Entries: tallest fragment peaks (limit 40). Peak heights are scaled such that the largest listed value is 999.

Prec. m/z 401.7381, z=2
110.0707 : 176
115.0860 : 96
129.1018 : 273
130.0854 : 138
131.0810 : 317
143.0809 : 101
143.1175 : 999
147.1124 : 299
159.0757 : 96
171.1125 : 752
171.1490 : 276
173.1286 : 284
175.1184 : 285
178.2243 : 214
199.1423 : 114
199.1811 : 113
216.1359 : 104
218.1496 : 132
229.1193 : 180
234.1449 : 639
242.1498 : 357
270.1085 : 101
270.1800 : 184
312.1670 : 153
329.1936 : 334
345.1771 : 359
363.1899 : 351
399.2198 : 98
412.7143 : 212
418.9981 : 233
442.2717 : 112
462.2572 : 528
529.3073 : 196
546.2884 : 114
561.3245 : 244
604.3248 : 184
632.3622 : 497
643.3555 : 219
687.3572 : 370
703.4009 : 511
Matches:
1. VAAVVESK (very strong)
Formula: C35H63N9O12; Calculated mass: 801.4596 Da; Backbone bonds with an ion: 7 of 7; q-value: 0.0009; Protein: Uncharacterized protein (I4F81_000739, A0ACC3BKV1); Protein positions: 139-146; Residues the ladder does not order: none
Fragment ions: 147.1124 (y1), 234.1449 (y2), 363.1899 (y3), 462.2572 (y4), 561.3245 (y5), 632.3622 (y6), 703.4009 (y7), 171.1125 (b2), 242.1498 (b3), 129.1018 (y1-H2O), 130.0854 (y1-NH3), 216.1359 (y2-H2O), 345.1771 (y3-H2O), 143.1175 (a2), 115.0860 (internal AA-CO), 143.0809 (internal AA), 171.1490 (internal VV-CO), 199.1423 (internal VV), 229.1193 (internal VE), 270.1800 (internal AVV)

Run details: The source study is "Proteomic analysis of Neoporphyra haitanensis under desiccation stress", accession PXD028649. Sample origin: Pyropia haitanensis. Recorded for this sample: material: thalli; treatment: hydrated (control). The digestion used trypsin. Data were collected with HCD fragmentation on Orbitrap Fusion Lumos.